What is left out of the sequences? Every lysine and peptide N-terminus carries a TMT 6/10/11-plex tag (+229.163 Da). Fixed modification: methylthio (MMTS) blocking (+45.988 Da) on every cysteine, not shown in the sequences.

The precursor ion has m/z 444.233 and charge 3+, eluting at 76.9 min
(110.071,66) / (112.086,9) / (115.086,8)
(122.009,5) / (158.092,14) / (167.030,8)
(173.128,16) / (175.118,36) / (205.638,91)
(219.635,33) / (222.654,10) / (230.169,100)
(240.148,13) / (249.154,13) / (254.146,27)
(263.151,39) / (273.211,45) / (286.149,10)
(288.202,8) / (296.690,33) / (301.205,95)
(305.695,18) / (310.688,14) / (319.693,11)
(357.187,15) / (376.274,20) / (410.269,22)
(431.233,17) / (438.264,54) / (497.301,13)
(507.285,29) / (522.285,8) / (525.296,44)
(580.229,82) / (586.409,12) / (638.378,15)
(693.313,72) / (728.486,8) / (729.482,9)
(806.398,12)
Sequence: AHSLLCQQR 0.99
Mods: only the fixed ones
Formula: C52[13C]4H96N17[15N]O15S2
Theoretical neutral mass: 1329.6849 Da
Bond coverage: 7 of 8
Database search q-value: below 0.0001
Observed mass: 1329.677 Da
Residues the ladder does not order: none
Assigned peaks:
(110.071,66) (imm. H) / (112.086,9) (imm. R-NH3) / (115.086,8) (?)
(122.009,5) (?) / (158.092,14) (y1-NH3) / (167.030,8) (?)
(173.128,16) (?) / (175.118,36) (y1) / (205.638,91) (?)
(219.635,33) (b2(2+)) / (222.654,10) (?) / (230.169,100) (tag ion)
(240.148,13) (?) / (249.154,13) (?) / (254.146,27) (b3-H2O(2+))
(263.151,39) (b3(2+)) / (273.211,45) (a1) / (286.149,10) (y2-NH3)
(288.202,8) (?) / (296.690,33) (?) / (301.205,95) (b1)
(305.695,18) (?) / (310.688,14) (b4-H2O(2+)) / (319.693,11) (b4(2+))
(357.187,15) (?) / (376.274,20) (?) / (410.269,22) (a2)
(431.233,17) (y3) / (438.264,54) (b2) / (497.301,13) (a3)
(507.285,29) (b3-H2O) / (522.285,8) (?) / (525.296,44) (b3)
(580.229,82) (y4) / (586.409,12) (?) / (638.378,15) (b4)
(693.313,72) (y5) / (728.486,8) (?) / (729.482,9) (?)
(806.398,12) (y6)

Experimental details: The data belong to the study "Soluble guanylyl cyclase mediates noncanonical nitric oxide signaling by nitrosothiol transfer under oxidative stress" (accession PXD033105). The study's record names Mus musculus and Rattus norvegicus. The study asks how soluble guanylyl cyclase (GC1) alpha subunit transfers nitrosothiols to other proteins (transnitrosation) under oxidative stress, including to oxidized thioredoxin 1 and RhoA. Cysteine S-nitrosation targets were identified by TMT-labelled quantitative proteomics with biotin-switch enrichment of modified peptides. Digestion enzyme: trypsin. Spectra from Q Exactive HF.